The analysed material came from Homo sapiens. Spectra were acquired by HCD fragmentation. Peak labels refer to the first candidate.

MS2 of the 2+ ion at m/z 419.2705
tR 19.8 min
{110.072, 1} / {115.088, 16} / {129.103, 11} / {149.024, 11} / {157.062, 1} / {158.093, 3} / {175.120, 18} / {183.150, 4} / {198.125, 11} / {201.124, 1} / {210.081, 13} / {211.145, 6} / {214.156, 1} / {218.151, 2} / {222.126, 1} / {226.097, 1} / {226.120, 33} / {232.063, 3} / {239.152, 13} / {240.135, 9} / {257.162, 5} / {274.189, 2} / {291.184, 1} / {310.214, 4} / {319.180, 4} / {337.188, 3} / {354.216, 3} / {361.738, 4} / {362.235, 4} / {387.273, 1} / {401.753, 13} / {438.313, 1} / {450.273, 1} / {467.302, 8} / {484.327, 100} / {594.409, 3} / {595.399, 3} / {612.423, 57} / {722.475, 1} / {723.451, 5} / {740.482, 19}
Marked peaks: y1 175.120 | y2 274.189 | y3 387.273 | y4 484.327 | y5 612.423 | y6 740.482 | b2 226.120 | b3 354.216 | y1-NH3 158.093 | y2-NH3 257.162 | y4-NH3 467.302 | y5-NH3 595.399 | y6-NH3 723.451 | y6-NH3^2 362.235 | b3-NH3 337.188 | a2 198.125 | int. PI-CO 183.150 | int. PI 211.145 | int. PIV 310.214 | int. KPIV 438.313
Plausible peptides:
* PQKPIVR 0.99
Modifications: none
Elemental formula: C38H68N12O9
Bonds covered: 6 of 6
Observed mass: 836.526 Da
Residues whose order the peaks leave open: none